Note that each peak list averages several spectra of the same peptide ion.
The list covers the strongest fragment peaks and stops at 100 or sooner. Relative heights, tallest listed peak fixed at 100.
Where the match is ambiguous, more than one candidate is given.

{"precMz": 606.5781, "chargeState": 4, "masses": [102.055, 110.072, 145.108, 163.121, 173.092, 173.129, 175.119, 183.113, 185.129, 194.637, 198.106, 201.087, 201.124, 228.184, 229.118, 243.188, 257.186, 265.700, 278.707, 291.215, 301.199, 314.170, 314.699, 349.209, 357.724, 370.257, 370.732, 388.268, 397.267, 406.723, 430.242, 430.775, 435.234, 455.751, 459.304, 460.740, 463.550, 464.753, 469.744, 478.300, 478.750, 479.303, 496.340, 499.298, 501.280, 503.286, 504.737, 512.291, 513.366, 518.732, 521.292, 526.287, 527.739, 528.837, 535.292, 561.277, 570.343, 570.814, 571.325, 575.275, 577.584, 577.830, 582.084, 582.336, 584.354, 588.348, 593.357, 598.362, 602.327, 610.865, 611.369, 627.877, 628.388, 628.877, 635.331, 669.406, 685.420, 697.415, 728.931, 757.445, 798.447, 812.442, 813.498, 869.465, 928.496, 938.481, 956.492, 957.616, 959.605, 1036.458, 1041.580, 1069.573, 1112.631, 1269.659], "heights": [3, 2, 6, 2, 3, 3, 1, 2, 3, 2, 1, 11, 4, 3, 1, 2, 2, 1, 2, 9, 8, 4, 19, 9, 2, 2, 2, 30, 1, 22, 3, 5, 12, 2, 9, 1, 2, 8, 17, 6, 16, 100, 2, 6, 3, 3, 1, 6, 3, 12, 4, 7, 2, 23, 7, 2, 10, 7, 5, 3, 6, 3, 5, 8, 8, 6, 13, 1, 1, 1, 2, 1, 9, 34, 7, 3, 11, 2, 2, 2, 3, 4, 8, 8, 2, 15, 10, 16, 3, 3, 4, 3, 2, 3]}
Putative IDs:
1. [iTRAQ4plex]-RLVDS[Phospho]DGSLAEVPK[iTRAQ4plex]EAPK[iTRAQ4plex]: 99%
Modifications: an iTRAQ 4-plex tag on the N-terminus, phosphorylation on S5, an iTRAQ 4-plex tag on K14 and an iTRAQ 4-plex tag on K18
Molecular formula: C94[13C]9H176N26[15N]3O35P
Calculated mass: 2422.2834 Da
Taxon: Mus musculus
Residues the ladder does not order: R1-V3, S5-D6
Fragment matches:
- 291.215: y1
- 388.268: y2
- 194.637: y2^2
- 459.304: y3
- 588.348: y4
- 430.775: y5^2
- 479.303: y6^2
- 528.837: y7^2
- 593.357: y8^2
- 628.877: y9^2
- 685.420: y10^2
- 728.931: y11^2
- 757.445: y12^2
- 513.366: b3
- 257.186: b3^2
- 628.388: b4
- 314.699: b4^2
- 527.739: b8^2
- 370.257: y2-H2O
- 570.343: y4-H2O
- 571.325: y4-NH3
- 584.354: y8-H2O^2
- 397.267: b2-NH3
- 496.340: b3-NH3
- 611.369: b4-NH3
- 697.415: b5-H3PO4
- 349.209: b5-H3PO4^2
- 812.442: b6-H3PO4
- 406.723: b6-H3PO4^2
- 869.465: b7-H3PO4
- 435.234: b7-H3PO4^2
- 956.492: b8-H3PO4
- 1036.458: b8-H2O
- 478.750: b8-H3PO4^2
- 518.732: b8-H2O^2
- 1069.573: b9-H3PO4
- 535.292: b9-H3PO4^2
- 575.275: b9-H2O^2
- 570.814: b10-H3PO4^2
- 1269.659: b11-H3PO4
- 635.331: b11-H3PO4^2
- 582.084: p-H3PO4^4
- 602.327: p-NH3^4
- 173.092: int. AE-CO
- 173.129: int. SL-CO
- 183.113: int. SL-H2O
- 185.129: int. LA
- 201.087: int. AE
- 201.124: int. SL
- 229.118: int. EV
- 314.170: int. LAE
- 499.298: int. PK[iTRAQ4plex]E
- 598.362: int. EVPK[iTRAQ4plex]
- 102.055: imm E
- 145.108: cleaved tag
- 582.336: p-H3PO4^4+i

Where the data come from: Sample organism: Mus musculus. Fragmented by HCD.